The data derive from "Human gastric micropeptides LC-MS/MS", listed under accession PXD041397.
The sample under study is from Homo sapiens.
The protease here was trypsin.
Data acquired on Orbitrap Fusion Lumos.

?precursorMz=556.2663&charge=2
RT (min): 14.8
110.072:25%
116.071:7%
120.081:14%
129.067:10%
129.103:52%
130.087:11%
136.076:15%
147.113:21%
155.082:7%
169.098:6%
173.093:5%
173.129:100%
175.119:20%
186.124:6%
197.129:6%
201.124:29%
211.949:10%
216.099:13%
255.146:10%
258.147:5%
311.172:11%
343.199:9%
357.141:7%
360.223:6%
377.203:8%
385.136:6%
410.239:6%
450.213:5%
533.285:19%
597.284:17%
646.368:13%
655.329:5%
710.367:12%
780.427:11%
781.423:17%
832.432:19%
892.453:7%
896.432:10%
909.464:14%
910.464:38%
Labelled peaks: 175.119 -> y1, 450.213 -> y3, 597.284 -> y4, 710.367 -> y5, 896.432 -> y7, 216.099 -> b2, 533.285 -> y4-CH4SO, 646.368 -> y5-CH4SO, 832.432 -> y7-CH4SO, 385.136 -> b4-NH3, 120.081 -> F immonium
Best hit: TNGEIFQM(ox)R
Confidence: near certain, 99%
Elemental formula: C46H74N14O16S | Calculated monoisotopic mass: 1110.5128 Da | Precursor mass error: +4.7 ppm | Explained intensity: 24% | Bond coverage: 5 of 8 | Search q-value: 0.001 | Species: Homo sapiens | Measured neutral mass: 1110.518 Da | Order taken from the database: T1-N2, G3-E4, Q7-M8